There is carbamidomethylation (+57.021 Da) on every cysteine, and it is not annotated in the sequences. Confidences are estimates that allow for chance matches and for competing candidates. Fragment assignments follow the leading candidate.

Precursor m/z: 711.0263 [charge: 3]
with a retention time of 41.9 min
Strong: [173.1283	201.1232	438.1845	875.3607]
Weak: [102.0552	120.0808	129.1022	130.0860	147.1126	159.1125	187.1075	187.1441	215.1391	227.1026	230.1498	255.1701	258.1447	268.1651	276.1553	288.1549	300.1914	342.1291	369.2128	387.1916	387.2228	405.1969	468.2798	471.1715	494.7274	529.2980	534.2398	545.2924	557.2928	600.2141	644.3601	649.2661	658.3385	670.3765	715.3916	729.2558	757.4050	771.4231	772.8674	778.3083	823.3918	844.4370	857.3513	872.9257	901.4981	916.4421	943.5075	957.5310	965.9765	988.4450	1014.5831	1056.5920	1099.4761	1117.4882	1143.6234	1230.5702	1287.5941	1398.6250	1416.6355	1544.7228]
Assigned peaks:
- y1, 147.1126
- y2, 276.1553
- y3, 405.1969
- y4, 534.2398
- y5, 649.2661
- y6, 778.3083
- y7, 875.3607
- y7^2, 438.1845
- y8, 988.4450
- y8^2, 494.7274
- y9, 1117.4882
- y10, 1230.5702
- y11, 1287.5941
- y12, 1416.6355
- y13, 1544.7228
- y13^2, 772.8674
- y14^2, 823.3918
- y15^2, 872.9257
- y16^2, 916.4421
- y17^2, 965.9765
- b2, 201.1232
- b3, 300.1914
- b4, 387.2228
- b9, 901.4981
- b10, 1014.5831
- b11, 1143.6234
- y1-H2O, 129.1022
- y1-NH3, 130.0860
- y2-H2O, 258.1447
- y7-H2O, 857.3513
- y9-H2O, 1099.4761
- y12-H2O, 1398.6250
- b4-H2O, 369.2128
- b5-H2O, 468.2798
- a2, 173.1283
- int. VS-CO, 159.1125
- int. VS, 187.1075
- int. PE, 227.1026
- int. TK, 230.1498
- int. SVT, 288.1549
- int. PED, 342.1291
- int. PEDE, 471.1715
- int. PEDEE, 600.2141
- int. PEDEEE, 729.2558
- imm. E, 102.0552
Best hit: SLVSVTKEGLELPEDEEEK, probability 99%
Formula: C91H151N21O37
Precursor mass error: -0.4 ppm
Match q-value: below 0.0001
Residues whose order the peaks leave open: S1-L2

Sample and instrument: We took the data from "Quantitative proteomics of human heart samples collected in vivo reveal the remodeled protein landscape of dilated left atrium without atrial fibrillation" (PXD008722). Sample origin: Homo sapiens. Recorded for this sample: material: right atrium biopsy; clinical group: mitral valve regurgitation; fraction: 6. Proteins were subjected to digestion with trypsin. The spectra come from Q Exactive, and fragmentation was by HCD.